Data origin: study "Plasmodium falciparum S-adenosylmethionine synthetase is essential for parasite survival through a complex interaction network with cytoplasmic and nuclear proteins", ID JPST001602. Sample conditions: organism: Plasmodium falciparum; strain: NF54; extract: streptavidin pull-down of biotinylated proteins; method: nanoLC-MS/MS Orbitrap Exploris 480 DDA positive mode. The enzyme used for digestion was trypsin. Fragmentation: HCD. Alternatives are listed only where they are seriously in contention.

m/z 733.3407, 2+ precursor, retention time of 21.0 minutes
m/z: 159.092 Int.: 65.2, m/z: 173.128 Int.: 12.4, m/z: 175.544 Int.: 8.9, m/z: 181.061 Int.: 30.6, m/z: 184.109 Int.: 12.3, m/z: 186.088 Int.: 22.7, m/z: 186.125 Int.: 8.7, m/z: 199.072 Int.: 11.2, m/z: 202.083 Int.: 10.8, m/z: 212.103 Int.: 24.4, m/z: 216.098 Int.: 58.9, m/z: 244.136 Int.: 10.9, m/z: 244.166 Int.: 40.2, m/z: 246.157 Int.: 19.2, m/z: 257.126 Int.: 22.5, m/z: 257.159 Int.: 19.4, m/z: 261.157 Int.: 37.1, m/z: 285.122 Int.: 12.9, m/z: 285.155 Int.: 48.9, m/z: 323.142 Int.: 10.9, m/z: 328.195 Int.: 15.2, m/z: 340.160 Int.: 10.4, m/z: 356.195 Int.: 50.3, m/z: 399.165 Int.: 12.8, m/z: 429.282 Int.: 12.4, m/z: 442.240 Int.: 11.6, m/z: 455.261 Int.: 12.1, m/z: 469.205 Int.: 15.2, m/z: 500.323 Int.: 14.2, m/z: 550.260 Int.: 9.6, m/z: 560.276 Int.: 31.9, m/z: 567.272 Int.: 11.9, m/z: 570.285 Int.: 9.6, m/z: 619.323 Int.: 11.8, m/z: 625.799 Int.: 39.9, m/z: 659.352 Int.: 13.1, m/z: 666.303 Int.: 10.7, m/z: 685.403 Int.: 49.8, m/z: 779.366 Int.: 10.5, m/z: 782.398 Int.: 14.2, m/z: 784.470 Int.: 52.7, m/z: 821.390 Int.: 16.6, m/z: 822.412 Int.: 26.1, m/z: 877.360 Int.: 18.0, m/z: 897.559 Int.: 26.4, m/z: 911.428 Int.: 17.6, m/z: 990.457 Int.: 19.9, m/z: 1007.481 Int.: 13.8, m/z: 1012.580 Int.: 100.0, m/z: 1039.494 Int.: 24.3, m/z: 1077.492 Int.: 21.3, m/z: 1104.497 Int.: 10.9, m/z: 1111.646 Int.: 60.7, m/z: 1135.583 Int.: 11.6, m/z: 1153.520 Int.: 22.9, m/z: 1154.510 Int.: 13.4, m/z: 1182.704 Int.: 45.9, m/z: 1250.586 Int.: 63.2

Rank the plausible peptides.
1. SQPNQEYNMLNK (confidence 99%)

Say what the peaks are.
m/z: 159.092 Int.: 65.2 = n/a, m/z: 173.128 Int.: 12.4 = n/a, m/z: 175.544 Int.: 8.9 = n/a, m/z: 181.061 Int.: 30.6 = n/a, m/z: 184.109 Int.: 12.3 = n/a, m/z: 186.088 Int.: 22.7 = n/a, m/z: 186.125 Int.: 8.7 = n/a, m/z: 199.072 Int.: 11.2 = b(2)-NH3, m/z: 202.083 Int.: 10.8 = n/a, m/z: 212.103 Int.: 24.4 = n/a, m/z: 216.098 Int.: 58.9 = b(2), m/z: 244.136 Int.: 10.9 = n/a, m/z: 244.166 Int.: 40.2 = n/a, m/z: 246.157 Int.: 19.2 = n/a, m/z: 257.126 Int.: 22.5 = n/a, m/z: 257.159 Int.: 19.4 = n/a, m/z: 261.157 Int.: 37.1 = y(2), m/z: 285.122 Int.: 12.9 = n/a, m/z: 285.155 Int.: 48.9 = a(3), m/z: 323.142 Int.: 10.9 = n/a, m/z: 328.195 Int.: 15.2 = n/a, m/z: 340.160 Int.: 10.4 = int. QPN, m/z: 356.195 Int.: 50.3 = n/a, m/z: 399.165 Int.: 12.8 = n/a, m/z: 429.282 Int.: 12.4 = n/a, m/z: 442.240 Int.: 11.6 = n/a, m/z: 455.261 Int.: 12.1 = n/a, m/z: 469.205 Int.: 15.2 = int. PNQE, m/z: 500.323 Int.: 14.2 = n/a, m/z: 550.260 Int.: 9.6 = n/a, m/z: 560.276 Int.: 31.9 = n/a, m/z: 567.272 Int.: 11.9 = n/a, m/z: 570.285 Int.: 9.6 = n/a, m/z: 619.323 Int.: 11.8 = y(5), m/z: 625.799 Int.: 39.9 = y(10)²⁺, m/z: 659.352 Int.: 13.1 = n/a, m/z: 666.303 Int.: 10.7 = n/a, m/z: 685.403 Int.: 49.8 = n/a, m/z: 779.366 Int.: 10.5 = n/a, m/z: 782.398 Int.: 14.2 = y(6), m/z: 784.470 Int.: 52.7 = n/a, m/z: 821.390 Int.: 16.6 = n/a, m/z: 822.412 Int.: 26.1 = n/a, m/z: 877.360 Int.: 18.0 = n/a, m/z: 897.559 Int.: 26.4 = n/a, m/z: 911.428 Int.: 17.6 = y(7), m/z: 990.457 Int.: 19.9 = n/a, m/z: 1007.481 Int.: 13.8 = n/a, m/z: 1012.580 Int.: 100.0 = n/a, m/z: 1039.494 Int.: 24.3 = y(8), m/z: 1077.492 Int.: 21.3 = n/a, m/z: 1104.497 Int.: 10.9 = n/a, m/z: 1111.646 Int.: 60.7 = n/a, m/z: 1135.583 Int.: 11.6 = n/a, m/z: 1153.520 Int.: 22.9 = y(9), m/z: 1154.510 Int.: 13.4 = n/a, m/z: 1182.704 Int.: 45.9 = n/a, m/z: 1250.586 Int.: 63.2 = y(10)

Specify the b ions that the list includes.
b2.

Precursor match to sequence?
The m/z should be 733.3406 in theory, so the error is +0.1 ppm.

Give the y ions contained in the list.
y2, y5, y6, y7, y8, y9 and y10.

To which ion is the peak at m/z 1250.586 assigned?
The peak at m/z 1250.586 belongs to y(10), i.e. the last 10 residues (PNQEYNMLNK), charge 1+.